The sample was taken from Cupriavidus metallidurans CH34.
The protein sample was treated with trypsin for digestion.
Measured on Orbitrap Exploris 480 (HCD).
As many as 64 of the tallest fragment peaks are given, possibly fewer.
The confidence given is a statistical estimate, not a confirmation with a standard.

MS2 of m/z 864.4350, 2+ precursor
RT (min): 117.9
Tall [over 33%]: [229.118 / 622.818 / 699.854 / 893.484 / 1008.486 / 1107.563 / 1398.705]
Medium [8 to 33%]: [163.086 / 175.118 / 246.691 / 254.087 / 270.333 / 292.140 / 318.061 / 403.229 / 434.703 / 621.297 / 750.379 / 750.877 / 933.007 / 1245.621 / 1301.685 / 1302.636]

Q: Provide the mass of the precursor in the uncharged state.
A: Mass (neutral) 1726.855 Da, computed as (m/z − 1.00728) × 2.

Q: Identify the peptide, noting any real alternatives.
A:
- IDTPGHVDFTIEVER [very high]

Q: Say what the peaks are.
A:
175.118  y1
229.118  b2
292.140  internal-PGH
403.229  y3
621.297  b6
622.818  y10²⁺
699.854  y12²⁺
750.379  y13²⁺
750.877  y13²⁺+i
893.484  y7
1008.486  y8
1107.563  y9
1398.705  y12

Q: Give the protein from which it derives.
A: Elongation factor G 2 (fusA2, Q1LAN7), residues 87 to 101; the same sequence is also encoded elsewhere (other genes: 1).

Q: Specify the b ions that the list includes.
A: b2 and b6.

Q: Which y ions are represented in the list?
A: y1, y3, y7, y8, y9, y10, y12 and y13.